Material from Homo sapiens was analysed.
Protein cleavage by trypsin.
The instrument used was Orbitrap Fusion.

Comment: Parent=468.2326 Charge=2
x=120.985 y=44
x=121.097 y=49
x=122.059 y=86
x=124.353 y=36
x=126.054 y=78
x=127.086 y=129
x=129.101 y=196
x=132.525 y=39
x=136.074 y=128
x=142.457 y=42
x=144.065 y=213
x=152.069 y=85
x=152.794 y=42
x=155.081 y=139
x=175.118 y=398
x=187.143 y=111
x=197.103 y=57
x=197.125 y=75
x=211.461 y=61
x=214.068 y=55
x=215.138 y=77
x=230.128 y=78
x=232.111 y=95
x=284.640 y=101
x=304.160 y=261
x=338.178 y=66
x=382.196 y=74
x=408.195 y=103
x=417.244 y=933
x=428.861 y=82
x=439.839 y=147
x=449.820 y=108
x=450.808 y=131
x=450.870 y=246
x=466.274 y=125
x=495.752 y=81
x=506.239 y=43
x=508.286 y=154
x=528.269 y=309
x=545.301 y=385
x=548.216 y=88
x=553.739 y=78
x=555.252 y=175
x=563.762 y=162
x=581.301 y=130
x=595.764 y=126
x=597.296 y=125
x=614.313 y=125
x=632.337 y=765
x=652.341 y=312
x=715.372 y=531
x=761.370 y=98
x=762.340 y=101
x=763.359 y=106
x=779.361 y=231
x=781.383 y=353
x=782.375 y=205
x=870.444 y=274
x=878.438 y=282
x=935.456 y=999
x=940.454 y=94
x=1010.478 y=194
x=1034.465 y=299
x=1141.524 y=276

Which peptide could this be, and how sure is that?
GPEADKYR
Conf.: firm

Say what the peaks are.
127.086 a2+, 136.074 Y immonium, 155.081 b2+, 175.118 y1+, 338.178 y2+, 382.196 y6-H2O++, 466.274 y3+, 581.301 y4+, 652.341 y5+, 763.359 y6-H2O+, 781.383 y6+, 878.438 y7+, 935.456 precursor+

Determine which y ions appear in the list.
y1, y2, y3, y4, y5, y6 and y7.

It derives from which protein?
Fibrinogen gamma chain (FGG, P02679), residues 294 to 301.